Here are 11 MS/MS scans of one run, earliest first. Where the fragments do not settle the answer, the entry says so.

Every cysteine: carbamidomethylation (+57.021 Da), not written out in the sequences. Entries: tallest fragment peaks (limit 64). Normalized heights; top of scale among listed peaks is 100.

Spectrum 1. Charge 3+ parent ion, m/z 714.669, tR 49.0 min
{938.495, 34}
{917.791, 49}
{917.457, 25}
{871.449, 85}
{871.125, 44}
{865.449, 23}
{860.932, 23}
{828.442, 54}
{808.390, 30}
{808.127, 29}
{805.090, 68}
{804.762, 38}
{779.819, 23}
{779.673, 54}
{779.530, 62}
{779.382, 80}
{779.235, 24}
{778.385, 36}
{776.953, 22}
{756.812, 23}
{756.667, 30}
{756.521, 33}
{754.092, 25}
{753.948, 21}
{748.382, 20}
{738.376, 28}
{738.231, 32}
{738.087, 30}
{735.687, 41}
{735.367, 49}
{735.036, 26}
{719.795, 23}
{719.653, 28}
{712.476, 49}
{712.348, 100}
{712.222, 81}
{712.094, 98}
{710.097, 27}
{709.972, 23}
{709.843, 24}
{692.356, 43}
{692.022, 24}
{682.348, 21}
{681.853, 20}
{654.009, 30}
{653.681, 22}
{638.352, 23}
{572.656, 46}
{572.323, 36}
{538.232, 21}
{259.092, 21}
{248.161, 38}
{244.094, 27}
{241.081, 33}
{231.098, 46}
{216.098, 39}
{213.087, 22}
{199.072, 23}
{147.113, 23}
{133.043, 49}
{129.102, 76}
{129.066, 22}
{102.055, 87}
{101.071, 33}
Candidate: QGQHQQQE(-18.01)EEGGSVLSGFSK [unlikely, 15%]; alternatively QGQHQQQEE(-18.01)EGGSVLSGFSK [unlikely, 15%]; alternatively something else [likely, 70%]
Identified fragments (best match):
m/z 147.113: y1
m/z 638.352: y6
m/z 938.495: y10
m/z 538.232: b9(2+)
m/z 129.102: y1-H2O
m/z 101.071: a1
m/z 102.055: Imm-E

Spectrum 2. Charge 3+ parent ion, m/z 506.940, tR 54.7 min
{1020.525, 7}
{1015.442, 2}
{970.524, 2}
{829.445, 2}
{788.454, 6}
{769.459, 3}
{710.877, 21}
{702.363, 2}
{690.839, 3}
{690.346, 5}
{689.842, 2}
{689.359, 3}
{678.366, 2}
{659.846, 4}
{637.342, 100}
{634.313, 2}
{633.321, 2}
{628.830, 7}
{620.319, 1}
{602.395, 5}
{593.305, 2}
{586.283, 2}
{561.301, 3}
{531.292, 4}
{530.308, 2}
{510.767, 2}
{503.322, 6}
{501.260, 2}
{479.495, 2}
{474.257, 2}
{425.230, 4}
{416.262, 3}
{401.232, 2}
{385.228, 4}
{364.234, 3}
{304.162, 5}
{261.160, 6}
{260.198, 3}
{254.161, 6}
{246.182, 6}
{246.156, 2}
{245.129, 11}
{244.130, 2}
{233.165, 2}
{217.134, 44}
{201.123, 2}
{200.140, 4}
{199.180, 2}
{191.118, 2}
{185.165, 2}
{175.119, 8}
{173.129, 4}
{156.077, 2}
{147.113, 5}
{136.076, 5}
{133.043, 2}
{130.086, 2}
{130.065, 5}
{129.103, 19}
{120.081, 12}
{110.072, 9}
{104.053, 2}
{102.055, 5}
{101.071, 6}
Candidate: AKDWTQGEVSGVLK via the M+1 peak [probable, 85%]; alternatively something else [unlikely, 15%]
Identified fragments:
m/z 147.113: y1
m/z 260.198: y2
m/z 503.322: y5
m/z 602.395: y6
m/z 788.454: y8
m/z 659.846: y12(2+)
m/z 200.140: b2
m/z 129.103: y1-H2O
m/z 130.086: y1-NH3
m/z 101.071: Imm-Q
m/z 102.055: Imm-E

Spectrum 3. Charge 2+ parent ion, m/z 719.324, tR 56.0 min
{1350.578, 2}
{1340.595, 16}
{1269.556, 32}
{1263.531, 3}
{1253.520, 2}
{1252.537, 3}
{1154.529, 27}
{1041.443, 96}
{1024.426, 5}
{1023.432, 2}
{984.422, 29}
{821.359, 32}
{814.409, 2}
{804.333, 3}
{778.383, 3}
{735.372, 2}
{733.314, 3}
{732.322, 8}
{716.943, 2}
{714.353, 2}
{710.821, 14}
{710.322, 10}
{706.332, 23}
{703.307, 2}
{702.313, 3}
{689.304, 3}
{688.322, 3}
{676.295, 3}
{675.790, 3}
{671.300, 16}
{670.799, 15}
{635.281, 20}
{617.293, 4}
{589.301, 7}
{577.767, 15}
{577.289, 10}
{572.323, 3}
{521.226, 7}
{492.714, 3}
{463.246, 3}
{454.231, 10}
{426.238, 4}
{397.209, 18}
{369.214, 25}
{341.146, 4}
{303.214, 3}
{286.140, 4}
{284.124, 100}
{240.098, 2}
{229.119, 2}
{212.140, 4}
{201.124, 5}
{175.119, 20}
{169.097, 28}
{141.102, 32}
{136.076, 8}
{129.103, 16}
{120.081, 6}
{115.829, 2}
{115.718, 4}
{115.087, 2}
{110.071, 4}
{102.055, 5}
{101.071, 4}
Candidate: PADLGYDENCKR [confident, 99%]
Identified fragments:
m/z 175.119: y1
m/z 303.214: y2
m/z 463.246: y3
m/z 577.289: y4
m/z 706.332: y5
m/z 821.359: y6
m/z 984.422: y7
m/z 492.714: y7(2+)
m/z 1041.443: y8
m/z 521.226: y8(2+)
m/z 1154.529: y9
m/z 577.767: y9(2+)
m/z 1269.556: y10
m/z 635.281: y10(2+)
m/z 1340.595: y11
m/z 670.799: y11(2+)
m/z 169.097: b2
m/z 284.124: b3
m/z 397.209: b4
m/z 454.231: b5
m/z 617.293: b6
m/z 732.322: b7
m/z 1263.531: b11
m/z 688.322: y5-H2O
m/z 689.304: y5-NH3
m/z 804.333: y6-NH3
m/z 1023.432: y8-H2O
m/z 1024.426: y8-NH3
m/z 1252.537: y10-NH3
m/z 141.102: a2
m/z 369.214: a4
m/z 426.238: a5
m/z 589.301: a6
m/z 710.322: prec-H2O(2+)
m/z 201.124: internal-DL-CO
m/z 229.119: internal-DL
m/z 286.140: internal-DLG
m/z 102.055: Imm-E
m/z 136.076: Imm-Y
m/z 671.300: y11(2+) iso1
m/z 710.821: prec-H2O(2+) iso1

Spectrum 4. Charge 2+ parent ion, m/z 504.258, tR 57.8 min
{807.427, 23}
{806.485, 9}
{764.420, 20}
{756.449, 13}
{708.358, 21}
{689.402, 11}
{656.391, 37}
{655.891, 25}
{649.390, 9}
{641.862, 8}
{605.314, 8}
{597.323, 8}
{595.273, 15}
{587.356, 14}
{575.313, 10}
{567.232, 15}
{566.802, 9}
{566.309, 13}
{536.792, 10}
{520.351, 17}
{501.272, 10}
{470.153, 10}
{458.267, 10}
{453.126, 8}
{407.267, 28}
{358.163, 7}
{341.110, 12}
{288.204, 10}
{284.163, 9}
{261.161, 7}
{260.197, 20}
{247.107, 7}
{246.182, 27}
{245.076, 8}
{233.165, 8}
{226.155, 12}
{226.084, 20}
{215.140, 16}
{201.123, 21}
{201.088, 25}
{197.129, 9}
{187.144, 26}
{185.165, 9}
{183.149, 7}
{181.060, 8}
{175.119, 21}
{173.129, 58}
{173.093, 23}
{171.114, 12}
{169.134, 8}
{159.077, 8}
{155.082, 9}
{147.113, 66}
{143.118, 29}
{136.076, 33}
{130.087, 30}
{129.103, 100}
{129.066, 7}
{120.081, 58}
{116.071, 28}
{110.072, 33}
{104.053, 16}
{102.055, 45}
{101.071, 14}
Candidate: ENDEIFIK [confident, 99%]
Identified fragments:
m/z 147.113: y1
m/z 260.197: y2
m/z 407.267: y3
m/z 520.351: y4
m/z 649.390: y5
m/z 764.420: y6
m/z 129.103: y1-H2O
m/z 130.087: y1-NH3
m/z 226.084: b2-H2O
m/z 341.110: b3-H2O
m/z 470.153: b4-H2O
m/z 102.055: a1
m/z 358.163: internal-DEI
m/z 120.081: Imm-F

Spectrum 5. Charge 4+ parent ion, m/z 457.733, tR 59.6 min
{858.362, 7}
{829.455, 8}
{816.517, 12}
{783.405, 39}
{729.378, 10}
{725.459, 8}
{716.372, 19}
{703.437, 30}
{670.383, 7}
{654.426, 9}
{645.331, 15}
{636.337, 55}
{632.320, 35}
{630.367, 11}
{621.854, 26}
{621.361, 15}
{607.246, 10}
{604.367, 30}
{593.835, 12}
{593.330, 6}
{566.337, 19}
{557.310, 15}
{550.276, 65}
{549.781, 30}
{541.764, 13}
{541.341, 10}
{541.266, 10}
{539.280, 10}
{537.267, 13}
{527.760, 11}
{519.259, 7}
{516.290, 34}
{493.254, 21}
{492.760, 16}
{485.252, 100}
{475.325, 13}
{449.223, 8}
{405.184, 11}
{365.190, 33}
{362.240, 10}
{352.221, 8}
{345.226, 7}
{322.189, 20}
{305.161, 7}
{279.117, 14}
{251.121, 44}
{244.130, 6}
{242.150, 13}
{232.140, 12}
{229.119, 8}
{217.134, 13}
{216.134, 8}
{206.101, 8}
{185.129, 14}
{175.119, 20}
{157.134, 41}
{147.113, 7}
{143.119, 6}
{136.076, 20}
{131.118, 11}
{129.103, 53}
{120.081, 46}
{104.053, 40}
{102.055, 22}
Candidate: LKVREDEN(+0.98)NPFYFR [possible, 45%]; alternatively LKVREDENN(+0.98)PFYFR [possible, 40%]; alternatively something else [unlikely, 15%]
Identified fragments (best match):
m/z 175.119: y1
m/z 322.189: y2
m/z 485.252: y3
m/z 632.320: y4
m/z 729.378: y5
m/z 365.190: y5(2+)
m/z 493.254: b8(2+)
m/z 550.276: b9(2+)
m/z 305.161: y2-NH3
m/z 541.266: b9-H2O(2+)
m/z 541.764: b9-NH3(2+)
m/z 102.055: Imm-E
m/z 120.081: Imm-F
m/z 136.076: Imm-Y

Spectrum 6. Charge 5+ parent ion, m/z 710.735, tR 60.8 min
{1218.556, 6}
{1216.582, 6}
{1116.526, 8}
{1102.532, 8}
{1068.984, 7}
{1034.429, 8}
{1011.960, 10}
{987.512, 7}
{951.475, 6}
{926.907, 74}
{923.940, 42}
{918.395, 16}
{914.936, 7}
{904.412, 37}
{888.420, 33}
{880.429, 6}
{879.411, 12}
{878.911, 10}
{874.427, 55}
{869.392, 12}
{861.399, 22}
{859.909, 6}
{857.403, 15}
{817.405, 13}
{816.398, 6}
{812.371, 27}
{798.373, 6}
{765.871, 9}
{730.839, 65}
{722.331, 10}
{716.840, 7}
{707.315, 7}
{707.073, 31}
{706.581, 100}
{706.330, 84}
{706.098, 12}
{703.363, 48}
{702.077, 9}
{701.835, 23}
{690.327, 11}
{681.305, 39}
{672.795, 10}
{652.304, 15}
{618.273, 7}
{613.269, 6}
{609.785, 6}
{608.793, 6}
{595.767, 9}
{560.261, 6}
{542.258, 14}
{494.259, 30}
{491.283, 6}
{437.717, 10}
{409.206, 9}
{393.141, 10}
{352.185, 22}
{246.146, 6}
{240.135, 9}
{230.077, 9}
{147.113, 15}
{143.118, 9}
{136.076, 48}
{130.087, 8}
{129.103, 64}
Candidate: EKETN(+0.98)GDTTGIAVDGGGVAGSTQVIAEEDYDHRR via the M+1 peak [probable, 90%]
Identified fragments:
m/z 861.399: y6
m/z 595.767: y9(2+)
m/z 652.304: y10(2+)
m/z 701.835: y11(2+)
m/z 765.871: y12(2+)
m/z 816.398: y13(2+)
m/z 859.909: y14(2+)
m/z 888.420: y15(2+)
m/z 923.940: y16(2+)
m/z 706.330: y20(3+)
m/z 1116.526: y21(2+)
m/z 1034.429: b10
m/z 1218.556: b12
m/z 609.785: b12(2+)
m/z 716.840: b14(2+)
m/z 879.411: y15-H2O(2+)
m/z 914.936: y16-H2O(2+)
m/z 240.135: b2-H2O
m/z 878.911: b19-NH3(2+)
m/z 230.077: internal-DGG
m/z 136.076: Imm-Y

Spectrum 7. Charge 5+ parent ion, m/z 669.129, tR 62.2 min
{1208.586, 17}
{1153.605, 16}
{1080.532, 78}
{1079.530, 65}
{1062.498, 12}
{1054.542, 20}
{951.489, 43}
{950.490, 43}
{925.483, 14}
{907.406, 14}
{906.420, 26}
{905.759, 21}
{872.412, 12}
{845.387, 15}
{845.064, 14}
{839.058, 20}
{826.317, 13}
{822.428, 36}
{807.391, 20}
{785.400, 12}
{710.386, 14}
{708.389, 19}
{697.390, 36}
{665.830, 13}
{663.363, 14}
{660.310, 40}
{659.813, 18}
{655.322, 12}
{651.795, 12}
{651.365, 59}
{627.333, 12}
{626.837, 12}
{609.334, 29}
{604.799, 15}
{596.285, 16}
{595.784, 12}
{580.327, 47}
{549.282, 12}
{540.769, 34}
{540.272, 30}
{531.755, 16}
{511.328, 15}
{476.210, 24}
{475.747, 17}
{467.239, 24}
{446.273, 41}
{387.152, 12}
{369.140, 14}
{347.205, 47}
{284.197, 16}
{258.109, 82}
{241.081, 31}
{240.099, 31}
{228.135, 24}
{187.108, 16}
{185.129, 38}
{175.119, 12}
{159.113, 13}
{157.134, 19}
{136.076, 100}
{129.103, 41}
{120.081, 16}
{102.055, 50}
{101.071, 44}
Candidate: KVDEYGN(+0.98)VEKQTDEYGNPVHAASVTYVATR [unlikely, 30%]; alternatively KVDEYGNVEKQTDEYGNPVHAASVTYVATR via the M+1 peak [unlikely, 20%]; alternatively something else [possible, 50%]
Identified fragments (best match):
m/z 175.119: y1
m/z 347.205: y3
m/z 446.273: y4
m/z 609.334: y5
m/z 710.386: y6
m/z 906.420: b8
m/z 845.064: b23(3+)
m/z 950.490: y9-NH3
m/z 475.747: y9-NH3(2+)
m/z 101.071: Imm-Q
m/z 102.055: Imm-E
m/z 136.076: Imm-Y
m/z 951.489: y9-NH3 iso1

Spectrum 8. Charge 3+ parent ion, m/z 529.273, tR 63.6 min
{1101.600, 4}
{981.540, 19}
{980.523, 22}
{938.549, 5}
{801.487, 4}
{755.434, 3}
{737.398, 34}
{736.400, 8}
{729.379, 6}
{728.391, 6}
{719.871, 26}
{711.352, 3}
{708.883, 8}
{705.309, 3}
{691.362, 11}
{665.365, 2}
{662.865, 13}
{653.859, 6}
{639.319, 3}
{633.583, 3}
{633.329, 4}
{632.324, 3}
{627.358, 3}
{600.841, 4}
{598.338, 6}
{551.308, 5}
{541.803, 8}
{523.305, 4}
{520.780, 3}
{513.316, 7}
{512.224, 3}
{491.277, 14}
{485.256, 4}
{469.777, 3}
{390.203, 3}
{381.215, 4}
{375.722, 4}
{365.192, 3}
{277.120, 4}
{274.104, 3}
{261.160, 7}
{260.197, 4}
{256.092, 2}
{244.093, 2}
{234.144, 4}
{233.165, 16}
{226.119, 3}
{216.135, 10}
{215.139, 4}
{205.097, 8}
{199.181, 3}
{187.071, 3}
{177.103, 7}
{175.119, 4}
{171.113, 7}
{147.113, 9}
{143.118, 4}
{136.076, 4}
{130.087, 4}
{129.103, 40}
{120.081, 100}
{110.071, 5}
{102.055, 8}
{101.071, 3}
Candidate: FGGESKPQFNIFSK [confident, 99%]
Identified fragments:
m/z 147.113: y1
m/z 234.144: y2
m/z 381.215: y3
m/z 980.523: y8
m/z 691.362: y12(2+)
m/z 719.871: y13(2+)
m/z 205.097: b2
m/z 129.103: y1-H2O
m/z 130.087: y1-NH3
m/z 216.135: y2-H2O
m/z 737.398: y6-H2O
m/z 711.352: b13-H2O(2+)
m/z 177.103: a2
m/z 187.071: internal-GE
m/z 226.119: internal-PQ
m/z 233.165: internal-IF-CO
m/z 244.093: internal-GGE
m/z 256.092: internal-GES-H2O
m/z 261.160: internal-IF
m/z 274.104: internal-GES
m/z 101.071: Imm-Q
m/z 102.055: Imm-E
m/z 120.081: Imm-F

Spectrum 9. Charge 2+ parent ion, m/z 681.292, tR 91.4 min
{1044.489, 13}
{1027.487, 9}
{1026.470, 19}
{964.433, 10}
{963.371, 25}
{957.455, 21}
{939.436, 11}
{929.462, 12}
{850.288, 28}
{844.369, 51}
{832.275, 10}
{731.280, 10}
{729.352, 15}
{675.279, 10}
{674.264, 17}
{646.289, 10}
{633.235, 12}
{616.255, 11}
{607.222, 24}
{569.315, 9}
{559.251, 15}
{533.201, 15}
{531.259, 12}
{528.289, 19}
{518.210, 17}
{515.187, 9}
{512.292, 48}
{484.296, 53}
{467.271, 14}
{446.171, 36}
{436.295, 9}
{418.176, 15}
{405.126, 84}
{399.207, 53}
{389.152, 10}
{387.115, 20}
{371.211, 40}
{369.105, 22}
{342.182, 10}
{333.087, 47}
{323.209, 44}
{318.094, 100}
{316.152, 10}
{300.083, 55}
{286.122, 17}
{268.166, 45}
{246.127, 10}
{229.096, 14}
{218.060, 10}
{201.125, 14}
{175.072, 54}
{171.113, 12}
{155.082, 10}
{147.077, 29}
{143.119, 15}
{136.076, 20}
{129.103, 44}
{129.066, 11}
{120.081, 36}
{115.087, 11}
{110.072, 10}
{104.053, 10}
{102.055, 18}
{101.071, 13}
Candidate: LGPMIGCDLSS(-18.01)DD [possible, 40%]; alternatively LGPMIGCDLSSD(-18.01)D [unlikely, 25%]; alternatively LGPMIGCDLSSDD(-18.01) [unlikely, 25%]
Identified fragments (best match):
m/z 318.094: y3
m/z 405.126: y4
m/z 518.210: y5
m/z 633.235: y6
m/z 850.288: y8
m/z 963.371: y9
m/z 171.113: b2
m/z 268.166: b3
m/z 399.207: b4
m/z 512.292: b5
m/z 569.315: b6
m/z 844.369: b8
m/z 957.455: b9
m/z 1044.489: b10
m/z 300.083: y3-H2O
m/z 387.115: y4-H2O
m/z 832.275: y8-H2O
m/z 939.436: b9-H2O
m/z 1026.470: b10-H2O
m/z 143.119: a2
m/z 371.211: a4
m/z 484.296: a5
m/z 929.462: a9
m/z 155.082: internal-GP
m/z 201.125: internal-LS
m/z 218.060: internal-GC
m/z 286.122: internal-GPM
m/z 316.152: internal-DLS
m/z 333.087: internal-GCD
m/z 389.152: internal-CDL
m/z 446.171: internal-IGCD
m/z 674.264: internal-PMIGCD
m/z 104.053: Imm-M

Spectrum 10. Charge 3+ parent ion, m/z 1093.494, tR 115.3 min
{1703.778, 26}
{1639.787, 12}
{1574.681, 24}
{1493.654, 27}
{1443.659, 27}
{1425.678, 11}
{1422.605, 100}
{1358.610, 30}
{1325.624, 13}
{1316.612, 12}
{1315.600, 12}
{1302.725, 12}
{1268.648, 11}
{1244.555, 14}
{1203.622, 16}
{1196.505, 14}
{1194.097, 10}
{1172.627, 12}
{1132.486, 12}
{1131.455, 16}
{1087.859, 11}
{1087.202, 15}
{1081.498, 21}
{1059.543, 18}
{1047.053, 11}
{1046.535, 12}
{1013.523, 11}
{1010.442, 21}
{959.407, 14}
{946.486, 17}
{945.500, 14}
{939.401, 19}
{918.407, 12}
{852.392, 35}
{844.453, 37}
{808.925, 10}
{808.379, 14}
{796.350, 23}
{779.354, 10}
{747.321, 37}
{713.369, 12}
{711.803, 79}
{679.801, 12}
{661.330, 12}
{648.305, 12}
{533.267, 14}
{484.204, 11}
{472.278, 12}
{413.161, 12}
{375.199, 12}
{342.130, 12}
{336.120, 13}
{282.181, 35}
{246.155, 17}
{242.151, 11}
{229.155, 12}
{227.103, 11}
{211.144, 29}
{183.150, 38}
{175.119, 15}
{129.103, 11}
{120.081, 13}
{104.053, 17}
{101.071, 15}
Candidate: YGDVFDVYGDLAQMPIAPEDAAMM(+15.99)QSAEAR via the M+1 peak [possible, 55%]; alternatively YGDVFDVYGDLAQMPIAPEDAAM(+15.99)MQSAEAR via the M+1 peak [possible, 40%]
Identified fragments (best match):
m/z 175.119: y1
m/z 246.155: y2
m/z 375.199: y3
m/z 533.267: y5
m/z 661.330: y6
m/z 939.401: y8
m/z 1010.442: y9
m/z 1081.498: y10
m/z 1196.505: y11
m/z 1422.605: y13
m/z 711.803: y13(2+)
m/z 1493.654: y14
m/z 747.321: y14(2+)
m/z 1703.778: y16
m/z 852.392: y16(2+)
m/z 336.120: b3
m/z 796.350: b7
m/z 959.407: b8
m/z 1131.455: b10
m/z 1244.555: b11
m/z 1315.600: b12
m/z 1443.659: b13
m/z 1574.681: b14
m/z 1358.610: y13-CH4SO
m/z 679.801: y13-CH4SO(2+)
m/z 1639.787: y16-CH4SO
m/z 183.150: internal-PI-CO
m/z 211.144: internal-PI
m/z 227.103: internal-PE
m/z 282.181: internal-PIA
m/z 342.130: internal-PED
m/z 484.204: internal-PEDAA
m/z 101.071: Imm-Q
m/z 104.053: Imm-M
m/z 120.081: Imm-F
m/z 1316.612: b12 iso1

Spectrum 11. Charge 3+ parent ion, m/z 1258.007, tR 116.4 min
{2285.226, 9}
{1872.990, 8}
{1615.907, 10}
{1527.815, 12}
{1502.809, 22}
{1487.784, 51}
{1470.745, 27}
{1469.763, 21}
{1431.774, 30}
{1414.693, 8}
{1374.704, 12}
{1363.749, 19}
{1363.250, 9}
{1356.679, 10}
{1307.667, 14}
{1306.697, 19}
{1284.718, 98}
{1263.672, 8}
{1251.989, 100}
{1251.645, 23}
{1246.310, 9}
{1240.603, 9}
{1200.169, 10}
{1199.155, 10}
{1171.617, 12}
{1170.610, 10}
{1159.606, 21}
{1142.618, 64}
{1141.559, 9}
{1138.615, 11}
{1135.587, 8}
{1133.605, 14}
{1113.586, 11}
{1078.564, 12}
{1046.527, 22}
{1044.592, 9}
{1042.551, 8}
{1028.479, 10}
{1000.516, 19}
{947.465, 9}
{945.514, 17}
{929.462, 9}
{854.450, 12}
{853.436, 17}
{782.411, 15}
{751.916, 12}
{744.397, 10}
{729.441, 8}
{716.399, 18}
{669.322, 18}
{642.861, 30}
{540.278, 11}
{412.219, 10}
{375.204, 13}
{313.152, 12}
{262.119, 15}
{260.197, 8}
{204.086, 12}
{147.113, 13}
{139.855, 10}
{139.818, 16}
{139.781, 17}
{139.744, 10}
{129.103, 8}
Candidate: NFLAGSKDNVISQIPSQVQELAFPGSAKDIENLIK via the M+1 peak [probable, 90%]
Identified fragments:
m/z 147.113: y1
m/z 260.197: y2
m/z 729.441: y6
m/z 1284.718: y12
m/z 642.861: y12(2+)
m/z 1431.774: y13
m/z 716.399: y13(2+)
m/z 1502.809: y14
m/z 751.916: y14(2+)
m/z 1615.907: y15
m/z 1872.990: y17
m/z 1142.618: y21(2+)
m/z 1199.155: y22(2+)
m/z 1306.697: y24(2+)
m/z 1363.250: y25(2+)
m/z 262.119: b2
m/z 375.204: b3
m/z 947.465: b9
m/z 1046.527: b10
m/z 1159.606: b11
m/z 1374.704: b13
m/z 1487.784: b14
m/z 744.397: b14(2+)
m/z 1078.564: b20(2+)
m/z 1170.610: b22(2+)
m/z 129.103: y1-H2O
m/z 1133.605: y21-H2O(2+)
m/z 929.462: b9-H2O
m/z 1356.679: b13-H2O
m/z 1469.763: b14-H2O
m/z 1470.745: b14-NH3
m/z 1251.645: prec-H2O(3+)
m/z 1251.989: prec-NH3(3+)
m/z 313.152: internal-PSQ
m/z 412.219: internal-PSQV
m/z 540.278: internal-PSQVQ
m/z 669.322: internal-PSQVQE
m/z 1363.749: y25(2+) iso1

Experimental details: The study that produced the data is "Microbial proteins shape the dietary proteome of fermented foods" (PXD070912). Recorded for this sample: material: tempeh; extract: SDS lysate, S-Trap tryptic peptides. Digestion enzyme: trypsin. Fragmentation: HCD; instrument: Orbitrap Exploris 480.